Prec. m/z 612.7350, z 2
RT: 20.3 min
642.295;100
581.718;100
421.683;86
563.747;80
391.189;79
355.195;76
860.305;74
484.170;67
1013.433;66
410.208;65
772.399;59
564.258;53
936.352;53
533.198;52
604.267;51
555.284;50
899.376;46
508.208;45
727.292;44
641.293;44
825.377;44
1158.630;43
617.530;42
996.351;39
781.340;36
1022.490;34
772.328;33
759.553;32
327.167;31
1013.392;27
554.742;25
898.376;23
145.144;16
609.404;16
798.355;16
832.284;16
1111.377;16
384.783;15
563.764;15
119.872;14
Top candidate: LDGS[Phospho]MSYSER
Match probability: 99%
PTMs: phosphorylation on S4
Formula: C46H74N13O22PS
Error: +2.0 ppm
Cleavages seen: 5 of 9
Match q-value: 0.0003
Residues whose order the peaks leave open: G3-S4, S6-Y7, S8-R10
Interpreted peaks:
- 391.189: y3
- 563.747: parent-H3PO4++
- 641.293: y5
- 772.328: y6
- 898.376: y8-H3PO4
- 996.351: y8
- 1013.392: y9-H3PO4
- 1111.377: y9

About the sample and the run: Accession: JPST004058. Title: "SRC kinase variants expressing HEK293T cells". Source organism: Homo sapiens. Recorded for this sample: strain: HEK293T; material: cell lysate; extract: TiO2 phosphopeptide enrichment. Digestion enzyme: trypsin.